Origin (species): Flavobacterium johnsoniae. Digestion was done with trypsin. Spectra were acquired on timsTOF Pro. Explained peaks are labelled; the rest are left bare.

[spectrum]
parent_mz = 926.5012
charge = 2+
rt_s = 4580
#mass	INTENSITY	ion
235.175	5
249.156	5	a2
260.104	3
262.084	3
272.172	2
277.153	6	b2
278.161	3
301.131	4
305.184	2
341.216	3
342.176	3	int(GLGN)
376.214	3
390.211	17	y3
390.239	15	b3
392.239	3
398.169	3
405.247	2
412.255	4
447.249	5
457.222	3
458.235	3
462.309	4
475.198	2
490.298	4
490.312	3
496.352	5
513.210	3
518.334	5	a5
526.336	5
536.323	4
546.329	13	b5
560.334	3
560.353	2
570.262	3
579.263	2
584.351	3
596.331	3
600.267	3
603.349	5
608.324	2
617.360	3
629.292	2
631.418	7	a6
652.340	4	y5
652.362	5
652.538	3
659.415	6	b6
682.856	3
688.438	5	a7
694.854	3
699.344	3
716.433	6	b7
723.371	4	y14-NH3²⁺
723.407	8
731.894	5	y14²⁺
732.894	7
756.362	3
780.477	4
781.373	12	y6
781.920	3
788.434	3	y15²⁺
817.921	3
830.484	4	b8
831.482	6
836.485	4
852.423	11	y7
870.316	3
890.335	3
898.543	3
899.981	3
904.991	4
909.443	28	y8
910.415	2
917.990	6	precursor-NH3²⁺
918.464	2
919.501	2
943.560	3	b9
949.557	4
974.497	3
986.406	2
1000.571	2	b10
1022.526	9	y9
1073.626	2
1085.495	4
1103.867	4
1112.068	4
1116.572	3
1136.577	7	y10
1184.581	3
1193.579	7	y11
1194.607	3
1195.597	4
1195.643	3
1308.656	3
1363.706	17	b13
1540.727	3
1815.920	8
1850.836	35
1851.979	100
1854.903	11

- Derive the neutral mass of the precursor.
  By the relation M = (m/z − 1.00728) × 2, M is 1850.988 Da.

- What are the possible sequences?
  YLIVGLGNIGAEYVNTR 0.99

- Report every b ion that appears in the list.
  b2, b3, b5, b6, b7, b8, b9, b10 and b13.

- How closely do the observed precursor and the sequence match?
  The computed m/z is 926.5018; the error is therefore -0.6 ppm.